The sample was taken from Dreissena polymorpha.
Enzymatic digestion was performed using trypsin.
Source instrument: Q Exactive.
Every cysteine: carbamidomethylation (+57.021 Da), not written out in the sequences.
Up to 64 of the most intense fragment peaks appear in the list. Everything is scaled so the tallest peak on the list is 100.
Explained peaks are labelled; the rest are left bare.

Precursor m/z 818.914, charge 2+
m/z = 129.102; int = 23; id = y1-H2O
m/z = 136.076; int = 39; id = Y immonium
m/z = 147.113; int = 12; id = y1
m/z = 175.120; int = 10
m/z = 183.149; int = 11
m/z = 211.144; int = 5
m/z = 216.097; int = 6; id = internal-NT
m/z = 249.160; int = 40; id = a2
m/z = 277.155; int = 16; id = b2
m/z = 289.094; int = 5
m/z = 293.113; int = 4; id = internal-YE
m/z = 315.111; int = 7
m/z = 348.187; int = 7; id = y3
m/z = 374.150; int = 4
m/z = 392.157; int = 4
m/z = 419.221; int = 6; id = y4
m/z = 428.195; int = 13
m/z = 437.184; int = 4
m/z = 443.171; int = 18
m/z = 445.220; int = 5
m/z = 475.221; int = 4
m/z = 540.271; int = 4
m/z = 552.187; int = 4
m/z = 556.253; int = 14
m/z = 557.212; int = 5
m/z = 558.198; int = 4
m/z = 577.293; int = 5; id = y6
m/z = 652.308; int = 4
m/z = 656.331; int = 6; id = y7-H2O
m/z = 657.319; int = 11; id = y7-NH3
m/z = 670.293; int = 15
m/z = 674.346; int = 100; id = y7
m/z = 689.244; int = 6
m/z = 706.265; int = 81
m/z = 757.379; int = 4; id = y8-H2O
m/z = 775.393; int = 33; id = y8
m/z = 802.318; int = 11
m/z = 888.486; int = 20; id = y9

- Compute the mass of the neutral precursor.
  It is 1635.813 Da, since (m/z − 1.00728) × 2 gives that value.

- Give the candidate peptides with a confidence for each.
  IYENTQLTPGTANSK [0.99]

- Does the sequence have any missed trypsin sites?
  No missed sites.

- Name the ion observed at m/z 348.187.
  You are looking at y3 at m/z 348.187, which corresponds to the last 3 residues (NSK), charge 1+.

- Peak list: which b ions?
  b2.